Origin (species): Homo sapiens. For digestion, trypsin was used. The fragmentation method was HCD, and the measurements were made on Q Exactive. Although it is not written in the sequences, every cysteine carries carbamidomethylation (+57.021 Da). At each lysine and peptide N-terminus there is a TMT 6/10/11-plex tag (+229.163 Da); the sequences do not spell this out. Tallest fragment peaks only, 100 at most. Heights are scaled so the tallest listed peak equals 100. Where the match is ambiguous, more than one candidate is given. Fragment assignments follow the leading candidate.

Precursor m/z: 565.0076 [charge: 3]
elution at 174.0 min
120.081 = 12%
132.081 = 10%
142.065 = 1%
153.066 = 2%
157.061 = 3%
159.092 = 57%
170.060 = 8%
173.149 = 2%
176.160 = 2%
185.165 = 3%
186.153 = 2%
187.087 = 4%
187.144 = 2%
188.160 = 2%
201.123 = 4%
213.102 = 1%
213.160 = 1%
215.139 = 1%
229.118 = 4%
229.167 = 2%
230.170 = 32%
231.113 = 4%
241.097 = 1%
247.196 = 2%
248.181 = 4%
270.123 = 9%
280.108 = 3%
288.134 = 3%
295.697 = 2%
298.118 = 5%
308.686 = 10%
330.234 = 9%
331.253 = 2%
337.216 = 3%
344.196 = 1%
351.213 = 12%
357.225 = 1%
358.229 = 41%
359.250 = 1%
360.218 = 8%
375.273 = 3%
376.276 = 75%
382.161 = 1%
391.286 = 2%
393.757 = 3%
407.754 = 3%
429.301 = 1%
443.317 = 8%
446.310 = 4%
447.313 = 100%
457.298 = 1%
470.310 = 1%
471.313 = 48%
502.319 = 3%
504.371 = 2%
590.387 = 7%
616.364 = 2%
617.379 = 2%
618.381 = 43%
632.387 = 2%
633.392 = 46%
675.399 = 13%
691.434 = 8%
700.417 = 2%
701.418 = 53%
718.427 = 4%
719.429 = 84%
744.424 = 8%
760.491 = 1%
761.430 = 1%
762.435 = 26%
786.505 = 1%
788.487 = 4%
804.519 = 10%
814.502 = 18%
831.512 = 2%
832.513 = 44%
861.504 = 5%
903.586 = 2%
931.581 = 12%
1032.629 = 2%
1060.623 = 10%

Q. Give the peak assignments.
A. [(120.08, "F immonium"), (159.09, "W immonium"), (185.17, "internal LV-CO"), (187.14, "internal TL-CO"), (201.12, "internal VE-CO"), (213.16, "internal LV"), (215.14, "internal TL"), (229.12, "internal VE"), (230.17, "whole tag"), (308.69, "y3-NH3 2+"), (330.23, "a1"), (358.23, "b1"), (359.25, "y1-NH3"), (376.28, "y1"), (429.30, "y2-H2O"), (443.32, "a2"), (447.31, "y2"), (471.31, "b2"), (590.39, "a3"), (616.36, "y3-NH3"), (618.38, "b3"), (633.39, "y3"), (691.43, "a4"), (701.42, "b4-H2O"), (719.43, "b4"), (744.42, "y4-H2O"), (762.44, "y4"), (804.52, "a5"), (814.50, "b5-H2O"), (832.51, "b5"), (861.50, "y5"), (903.59, "a6"), (931.58, "b6"), (1032.63, "a7"), (1060.62, "b7")]

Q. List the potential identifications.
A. QLFTLVEWAK
P(correct): 99%
Other candidates: none close

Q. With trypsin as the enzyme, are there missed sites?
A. No, none.